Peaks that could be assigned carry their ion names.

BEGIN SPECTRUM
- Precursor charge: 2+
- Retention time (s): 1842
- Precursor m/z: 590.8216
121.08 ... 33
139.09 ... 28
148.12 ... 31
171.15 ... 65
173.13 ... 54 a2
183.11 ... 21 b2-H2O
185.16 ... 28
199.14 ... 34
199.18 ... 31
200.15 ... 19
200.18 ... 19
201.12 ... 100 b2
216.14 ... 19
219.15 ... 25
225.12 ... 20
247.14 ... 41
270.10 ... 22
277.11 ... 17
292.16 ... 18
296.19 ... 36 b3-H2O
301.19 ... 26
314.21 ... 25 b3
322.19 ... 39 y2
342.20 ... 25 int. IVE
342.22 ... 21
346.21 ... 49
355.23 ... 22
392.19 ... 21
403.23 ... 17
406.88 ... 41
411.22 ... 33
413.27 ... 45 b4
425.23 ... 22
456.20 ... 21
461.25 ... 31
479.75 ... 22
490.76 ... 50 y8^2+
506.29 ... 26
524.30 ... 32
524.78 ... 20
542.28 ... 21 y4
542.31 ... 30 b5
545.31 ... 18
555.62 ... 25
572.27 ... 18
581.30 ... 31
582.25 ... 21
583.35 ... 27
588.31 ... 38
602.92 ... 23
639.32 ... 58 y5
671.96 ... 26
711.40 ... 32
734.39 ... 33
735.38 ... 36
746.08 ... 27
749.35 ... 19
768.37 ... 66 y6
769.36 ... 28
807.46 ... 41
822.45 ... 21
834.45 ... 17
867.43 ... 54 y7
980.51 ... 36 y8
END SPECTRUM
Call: ISIVEPGYFR
Confidence: 99%
Close rivals: none
Formula: C56H85N13O15
Calculated monoisotopic mass: 1179.6288 Da
Error: -0.1 ppm
Bonds covered: 6 of 9
Source protein: 17-beta-hydroxysteroid dehydrogenase type 6 (HSD17B6, O14756)
Neutral mass: 1179.629 Da
Residues whose order the peaks leave open: I1-S2, G7-Y8, F9-R10

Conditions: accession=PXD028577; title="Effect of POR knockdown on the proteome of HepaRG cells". Species of origin: Homo sapiens. Proteomic effects of CRISPR/Cas9-mediated POR knockdown in the human hepatic cell line HepaRG were studied. Two independent POR knockdown lines were compared with a vector control line using label-free LC-MS/MS, with three biological replicates each. Recorded for this sample: strain: HepaRG; material: differentiated HepaRG cells. Protease used: trypsin. Data were collected on 6550 iFunnel Q-TOF LC/MS.